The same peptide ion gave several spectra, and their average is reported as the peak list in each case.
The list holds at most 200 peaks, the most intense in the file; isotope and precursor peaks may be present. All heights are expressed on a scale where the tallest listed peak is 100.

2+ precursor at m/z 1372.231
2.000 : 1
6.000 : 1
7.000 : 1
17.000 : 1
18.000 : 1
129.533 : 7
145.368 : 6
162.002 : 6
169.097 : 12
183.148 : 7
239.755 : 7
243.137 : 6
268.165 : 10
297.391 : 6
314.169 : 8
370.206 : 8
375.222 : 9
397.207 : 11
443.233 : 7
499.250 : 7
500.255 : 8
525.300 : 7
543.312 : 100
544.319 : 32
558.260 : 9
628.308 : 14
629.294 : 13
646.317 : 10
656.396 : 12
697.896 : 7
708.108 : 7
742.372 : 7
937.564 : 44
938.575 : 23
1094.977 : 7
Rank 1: EALFNAIAAYASN(+0.98)IENLPALLPAVEK [30%]; else EALFNAIAAYASNIEN(+0.98)LPALLPAVEK [25%]
Fragment annotation (first sequence): 169.097 (int. PA), 243.137 (int. IE), 268.165 (int. PAV), 314.169 (b3), 370.206 (int. NAIA), 375.222 (y3), 397.207 (int. PAVE), 525.300 (y5-H2O), 543.312 (y5), 544.319 (y5+i), 628.308 (b6-H2O), 629.294 (b6-NH3), 646.317 (b6), 656.396 (y6), 742.372 (b7-NH3), 937.564 (y9), 938.575 (y9+i)

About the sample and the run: Taxonomy: Escherichia coli. The experiment used HCD for fragmentation.